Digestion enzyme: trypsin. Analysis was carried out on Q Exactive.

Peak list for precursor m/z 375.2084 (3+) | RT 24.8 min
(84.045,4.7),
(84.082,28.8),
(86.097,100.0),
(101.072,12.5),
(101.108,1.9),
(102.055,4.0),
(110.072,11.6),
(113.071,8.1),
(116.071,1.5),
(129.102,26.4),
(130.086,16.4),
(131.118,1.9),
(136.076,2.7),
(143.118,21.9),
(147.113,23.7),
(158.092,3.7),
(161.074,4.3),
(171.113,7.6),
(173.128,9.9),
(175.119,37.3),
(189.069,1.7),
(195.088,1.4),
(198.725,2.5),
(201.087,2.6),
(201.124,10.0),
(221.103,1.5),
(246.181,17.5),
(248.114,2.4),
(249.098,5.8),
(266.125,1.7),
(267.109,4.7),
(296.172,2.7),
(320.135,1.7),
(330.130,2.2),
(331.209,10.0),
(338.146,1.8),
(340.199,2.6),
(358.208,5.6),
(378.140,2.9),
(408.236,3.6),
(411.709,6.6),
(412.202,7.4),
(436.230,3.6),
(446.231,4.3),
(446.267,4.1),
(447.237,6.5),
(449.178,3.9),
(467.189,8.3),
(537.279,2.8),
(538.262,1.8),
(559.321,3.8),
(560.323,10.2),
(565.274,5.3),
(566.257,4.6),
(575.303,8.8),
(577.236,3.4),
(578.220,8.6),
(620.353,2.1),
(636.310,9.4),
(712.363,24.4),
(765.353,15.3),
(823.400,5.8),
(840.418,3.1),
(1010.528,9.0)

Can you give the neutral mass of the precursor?
Take the m/z, subtract 1.00728, multiply what remains by 3, and you get 1122.603 Da.

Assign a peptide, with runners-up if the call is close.
* LGLQHEAEVK	99%

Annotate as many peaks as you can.
imm. E-H2O (84.045) | imm. K-NH3 (84.082) | imm. L/I (86.097) | imm. Q (101.072) | imm. K (101.108) | imm. E (102.055) | imm. H (110.072) | y1-H2O (129.102) | y1-NH3 (130.086) | a2 (143.118) | y1 (147.113) | b2 (171.113) | internal-EA (201.087) | y2 (246.181) | internal-HE-H2O (249.098) | internal-QH (266.125) | internal-HE (267.109) | internal-HEA-H2O (320.135) | internal-EAE (330.130) | internal-HEA (338.146) | y7-H2O++ (411.709) | y7-NH3++ (412.202) | internal-GLQH (436.230) | internal-HEAE (467.189) | y5 (575.303) | y6 (712.363) | y7-NH3 (823.400) | y7 (840.418) | y9 (1010.528)